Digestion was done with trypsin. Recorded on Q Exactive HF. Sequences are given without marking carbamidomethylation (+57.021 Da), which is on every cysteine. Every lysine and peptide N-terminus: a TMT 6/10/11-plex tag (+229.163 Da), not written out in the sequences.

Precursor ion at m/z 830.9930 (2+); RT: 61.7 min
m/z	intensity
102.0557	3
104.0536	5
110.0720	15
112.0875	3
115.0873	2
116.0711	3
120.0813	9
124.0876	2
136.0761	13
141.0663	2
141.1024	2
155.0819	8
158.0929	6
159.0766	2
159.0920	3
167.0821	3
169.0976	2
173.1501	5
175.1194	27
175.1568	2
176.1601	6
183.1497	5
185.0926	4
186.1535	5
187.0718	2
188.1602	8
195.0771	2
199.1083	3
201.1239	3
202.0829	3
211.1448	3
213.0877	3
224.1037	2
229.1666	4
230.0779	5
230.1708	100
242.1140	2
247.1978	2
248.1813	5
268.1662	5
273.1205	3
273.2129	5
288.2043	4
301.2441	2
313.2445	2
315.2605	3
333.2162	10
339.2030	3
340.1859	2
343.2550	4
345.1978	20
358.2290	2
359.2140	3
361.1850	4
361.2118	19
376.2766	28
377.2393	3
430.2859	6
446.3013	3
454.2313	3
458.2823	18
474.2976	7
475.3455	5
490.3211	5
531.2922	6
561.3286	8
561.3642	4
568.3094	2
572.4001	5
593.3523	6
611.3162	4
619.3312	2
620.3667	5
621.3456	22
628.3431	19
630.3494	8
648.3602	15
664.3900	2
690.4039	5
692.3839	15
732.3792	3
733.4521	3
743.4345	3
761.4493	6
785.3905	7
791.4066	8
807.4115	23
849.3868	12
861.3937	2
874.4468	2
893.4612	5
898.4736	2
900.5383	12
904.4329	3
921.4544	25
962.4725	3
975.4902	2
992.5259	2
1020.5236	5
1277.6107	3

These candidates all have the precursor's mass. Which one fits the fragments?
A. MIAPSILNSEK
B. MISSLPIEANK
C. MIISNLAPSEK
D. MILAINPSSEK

It's B: MISSLPIEANK. Matched b and y ions: 3 for A, 10 for B, 3 for C and 3 for D.

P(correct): 0.99
Ions assigned: 230.1708 = intact tag | 376.2766 = y1 | 361.2118 = b1 | 648.3602 = b4 | 900.5383 = y6 | 333.2162 = a1 | 630.3494 = b4-H2O | 561.3286 = b3 | 474.2976 = b2 | 761.4493 = b5 | 620.3667 = a4 | 104.0536 = imm. M | 490.3211 = y2 | 690.4039 = y4 | 561.3642 = y3 | 743.4345 = b5-H2O | 733.4521 = a5 | 102.0557 = imm. E | 446.3013 = a2